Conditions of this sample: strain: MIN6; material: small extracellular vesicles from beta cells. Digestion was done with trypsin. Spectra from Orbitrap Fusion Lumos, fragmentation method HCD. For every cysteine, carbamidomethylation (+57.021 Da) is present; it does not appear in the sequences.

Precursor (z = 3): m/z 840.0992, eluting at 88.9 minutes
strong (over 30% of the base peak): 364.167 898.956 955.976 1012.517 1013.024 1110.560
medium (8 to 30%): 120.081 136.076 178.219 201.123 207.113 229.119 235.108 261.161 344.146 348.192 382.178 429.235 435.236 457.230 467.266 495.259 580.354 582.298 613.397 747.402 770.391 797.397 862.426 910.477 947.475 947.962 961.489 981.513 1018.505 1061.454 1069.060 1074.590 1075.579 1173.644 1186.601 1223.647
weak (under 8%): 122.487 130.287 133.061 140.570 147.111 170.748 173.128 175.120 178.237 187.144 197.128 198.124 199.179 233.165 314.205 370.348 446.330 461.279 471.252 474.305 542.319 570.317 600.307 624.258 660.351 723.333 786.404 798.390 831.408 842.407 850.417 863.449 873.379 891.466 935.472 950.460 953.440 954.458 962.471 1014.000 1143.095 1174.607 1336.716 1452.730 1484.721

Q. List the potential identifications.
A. {"FSFLLNPQCTHVIVDSADVLSR": "99%"}

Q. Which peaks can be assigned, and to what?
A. 175.120: y(1), 474.305: y(4), 747.402: y(7), 862.426: y(8), 961.489: y(9), 1074.590: y(10), 1173.644: y(11), 786.404: y(14) 2+, 850.417: y(15) 2+, 898.956: y(16) 2+, 955.976: y(17) 2+, 1012.517: y(18) 2+, 1069.060: y(19) 2+, 235.108: b(2), 382.178: b(3), 495.259: b(4), 947.475: y(17)-NH3 2+, 364.167: b(3)-H2O, 770.391: b(13)-H2O 2+, 1014.000: b(18)-H2O 2+, 207.113: a(2), 467.266: a(4), 173.128: int(LS-CO), 201.123: int(LS), 233.165: int(FL-CO), 261.161: int(FL), 348.192: int(SFL), 461.279: int(SFLL), 624.258: int(PQCTH), 120.081: imm(F), 1013.024: y(18) 2+ isotope

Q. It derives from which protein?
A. Protein mono-ADP-ribosyltransferase PARP4 (Parp4, E9PYK3), residues 37 to 58.

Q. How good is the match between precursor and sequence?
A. Calc. m/z 840.0968, error +2.8 ppm.

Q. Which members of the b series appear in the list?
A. b2, b3 and b4.

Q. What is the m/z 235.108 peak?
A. The signal at m/z 235.108 is annotated b(2): the first 2 residues (FS), charge 1+.